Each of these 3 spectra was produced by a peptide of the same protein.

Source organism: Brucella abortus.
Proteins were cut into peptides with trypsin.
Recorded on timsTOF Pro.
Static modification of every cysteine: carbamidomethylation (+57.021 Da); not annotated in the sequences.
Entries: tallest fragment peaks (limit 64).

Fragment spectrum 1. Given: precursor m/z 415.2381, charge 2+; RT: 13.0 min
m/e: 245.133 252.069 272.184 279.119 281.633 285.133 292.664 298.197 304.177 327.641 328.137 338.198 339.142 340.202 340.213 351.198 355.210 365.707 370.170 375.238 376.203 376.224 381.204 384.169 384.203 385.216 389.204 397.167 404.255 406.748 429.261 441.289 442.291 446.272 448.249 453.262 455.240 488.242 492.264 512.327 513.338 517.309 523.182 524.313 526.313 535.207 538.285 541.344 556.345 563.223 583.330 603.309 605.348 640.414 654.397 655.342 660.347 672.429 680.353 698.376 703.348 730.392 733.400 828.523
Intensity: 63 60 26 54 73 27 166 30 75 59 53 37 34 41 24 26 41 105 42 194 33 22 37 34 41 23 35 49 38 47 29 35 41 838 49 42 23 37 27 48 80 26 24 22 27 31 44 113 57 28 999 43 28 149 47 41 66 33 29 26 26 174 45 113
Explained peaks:
- y_3, 375.238
- y_4, 446.272
- y_5, 583.330
- y_6, 730.392
- y_6^2, 365.707
- b_3, 384.203
- b_4, 455.240
- int FH, 285.133
Sequence: VFHAISR
Est. probability: 0.95
Also possible: none in contention

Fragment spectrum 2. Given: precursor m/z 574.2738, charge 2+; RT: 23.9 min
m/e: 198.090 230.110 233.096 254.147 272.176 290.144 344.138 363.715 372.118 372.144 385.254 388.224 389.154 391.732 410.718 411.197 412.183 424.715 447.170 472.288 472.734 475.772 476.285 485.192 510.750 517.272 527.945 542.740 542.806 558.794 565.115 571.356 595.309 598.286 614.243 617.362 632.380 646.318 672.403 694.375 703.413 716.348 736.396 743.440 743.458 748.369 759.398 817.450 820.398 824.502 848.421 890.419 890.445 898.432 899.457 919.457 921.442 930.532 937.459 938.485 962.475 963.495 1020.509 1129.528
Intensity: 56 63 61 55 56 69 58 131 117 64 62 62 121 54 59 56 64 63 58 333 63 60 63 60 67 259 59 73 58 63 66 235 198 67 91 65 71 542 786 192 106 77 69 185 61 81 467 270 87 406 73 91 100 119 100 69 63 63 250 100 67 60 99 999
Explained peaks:
- y_2, 290.144
- y_4, 517.272
- y_5, 646.318
- y_6, 759.398
- y_7, 890.445
- b_3, 389.154
- b_3-NH3, 372.118
- b_5-NH3, 614.243
- a_2, 230.110
Sequence: QEMLENIDR
Est. probability: 0.99
Also possible: none in contention

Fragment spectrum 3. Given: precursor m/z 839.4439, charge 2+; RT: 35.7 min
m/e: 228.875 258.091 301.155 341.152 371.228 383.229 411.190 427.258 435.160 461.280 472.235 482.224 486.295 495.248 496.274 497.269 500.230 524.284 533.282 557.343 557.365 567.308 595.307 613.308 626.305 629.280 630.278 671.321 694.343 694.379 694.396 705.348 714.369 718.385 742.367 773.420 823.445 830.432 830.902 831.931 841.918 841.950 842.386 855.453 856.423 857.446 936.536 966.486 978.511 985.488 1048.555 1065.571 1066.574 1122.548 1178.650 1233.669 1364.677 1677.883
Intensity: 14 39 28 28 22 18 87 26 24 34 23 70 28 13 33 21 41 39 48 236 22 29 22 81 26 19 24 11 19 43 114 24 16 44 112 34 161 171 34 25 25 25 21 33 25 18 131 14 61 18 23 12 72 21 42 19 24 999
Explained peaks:
- y_5, 557.343
- y_6, 694.396
- y_7, 823.445
- y_8, 936.536
- y_9, 1065.571
- y_9^2, 533.282
- y_10, 1178.650
- y_13^2, 718.385
- b_5, 500.230
- b_6, 613.308
- b_7, 742.367
- b_8, 855.453
- y_9-NH3, 1048.555
- y_9-H2O^2, 524.284
- b_4-H2O, 411.190
- b_5-H2O, 482.224
- b_6-H2O, 595.307
- b_9-H2O, 966.486
- a_7, 714.369
- prec-H2O^2, 830.432
- prec, 1677.883
- int PSVV, 383.229
- int ALEI, 427.258
Sequence: ELADALEIEHPSVVR
Est. probability: 0.99
Also possible: none in contention

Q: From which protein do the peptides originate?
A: Transcriptional regulator, MarR family (BruAb2_0752, Q577N0).

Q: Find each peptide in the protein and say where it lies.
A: ELADALEIEHPSVVR (67-81), QEMLENIDR (128-136), VFHAISR (145-151).

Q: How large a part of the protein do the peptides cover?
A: They cover 31 of 162 residues (19%).